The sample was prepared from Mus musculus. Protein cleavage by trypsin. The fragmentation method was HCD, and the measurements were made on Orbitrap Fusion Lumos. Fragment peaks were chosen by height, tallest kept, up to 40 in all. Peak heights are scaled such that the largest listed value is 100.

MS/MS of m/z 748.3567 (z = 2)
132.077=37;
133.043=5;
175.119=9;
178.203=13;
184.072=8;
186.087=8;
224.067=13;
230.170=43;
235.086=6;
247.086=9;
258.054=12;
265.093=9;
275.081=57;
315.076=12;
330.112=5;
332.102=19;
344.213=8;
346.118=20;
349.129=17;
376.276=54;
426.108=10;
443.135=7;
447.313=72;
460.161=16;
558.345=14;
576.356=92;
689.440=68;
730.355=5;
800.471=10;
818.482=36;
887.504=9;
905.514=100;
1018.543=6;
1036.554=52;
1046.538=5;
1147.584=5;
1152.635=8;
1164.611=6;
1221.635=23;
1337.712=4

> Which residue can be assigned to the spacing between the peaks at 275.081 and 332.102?
For a gap of 57.021, the match is glycine (G), with residue mass 57.021.

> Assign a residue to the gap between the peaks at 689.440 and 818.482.
The peaks are 129.042 apart, matching glutamate (E) with residue mass 129.043.

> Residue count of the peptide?
It has 11 residues.

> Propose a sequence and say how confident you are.
- NC(+57.02)GQMSEIEAK(+229.16) - very high

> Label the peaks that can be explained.
- immonium C(cam), 133.043
- internal-GQ, 186.087
- cleaved tag, 230.170
- a2, 247.086
- b2-NH3, 258.054
- b2, 275.081
- b3-NH3, 315.076
- b3, 332.102
- internal-C(+57.02)GQ, 346.118
- y1, 376.276
- b4-NH3, 443.135
- y2, 447.313
- b4, 460.161
- y3-H2O, 558.345
- y3, 576.356
- y4, 689.440
- y5-H2O, 800.471
- y5, 818.482
- y6-H2O, 887.504
- y6, 905.514
- y7-H2O, 1018.543
- y7, 1036.554
- y8-NH3, 1147.584
- y8, 1164.611
- y9, 1221.635